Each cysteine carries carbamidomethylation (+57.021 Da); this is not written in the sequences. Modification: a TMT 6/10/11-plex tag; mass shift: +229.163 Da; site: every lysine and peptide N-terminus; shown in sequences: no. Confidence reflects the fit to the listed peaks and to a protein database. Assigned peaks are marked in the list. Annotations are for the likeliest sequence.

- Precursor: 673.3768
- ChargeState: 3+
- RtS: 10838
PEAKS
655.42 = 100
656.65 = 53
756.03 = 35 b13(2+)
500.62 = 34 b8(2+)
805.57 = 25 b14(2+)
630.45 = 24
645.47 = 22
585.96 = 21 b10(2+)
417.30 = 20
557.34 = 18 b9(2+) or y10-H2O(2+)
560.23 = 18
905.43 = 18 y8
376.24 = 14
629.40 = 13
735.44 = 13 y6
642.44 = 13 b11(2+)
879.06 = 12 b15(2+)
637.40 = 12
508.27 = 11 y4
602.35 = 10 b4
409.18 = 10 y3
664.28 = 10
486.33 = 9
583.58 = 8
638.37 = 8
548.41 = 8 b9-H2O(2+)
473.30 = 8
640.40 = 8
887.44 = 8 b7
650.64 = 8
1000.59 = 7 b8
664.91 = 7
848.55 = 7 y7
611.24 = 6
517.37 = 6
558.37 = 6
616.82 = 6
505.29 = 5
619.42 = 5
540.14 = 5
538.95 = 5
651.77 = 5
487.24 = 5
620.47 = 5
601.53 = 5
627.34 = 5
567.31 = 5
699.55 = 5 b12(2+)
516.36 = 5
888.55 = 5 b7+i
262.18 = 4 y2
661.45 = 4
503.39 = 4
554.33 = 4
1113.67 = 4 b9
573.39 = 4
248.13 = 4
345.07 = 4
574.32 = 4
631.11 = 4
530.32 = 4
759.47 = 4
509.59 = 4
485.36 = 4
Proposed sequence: ASVDVADLIGLNLVM[+15.9949]SR
Confidence: 99%
Chemical formula: C84[13C]4H153N22[15N]O28S | Error: +0.2 ppm | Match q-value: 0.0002 | Protein's organism: Mus musculus | Observed mass: 2017.109 Da

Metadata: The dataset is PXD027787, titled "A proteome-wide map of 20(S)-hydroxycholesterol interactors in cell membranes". The biological source of the sample is Mus musculus. Sample details: strain: NIH3T3; material: cell lysate; extract: biotinylated 20(S)-hydroxycholesterol probe pulldown; method: TMT6plex labelling, real-time search. Protein cleavage by trypsin. Fragment ions were generated by CID. Low-resolution MS/MS; allow 0.5 m/z on fragment masses.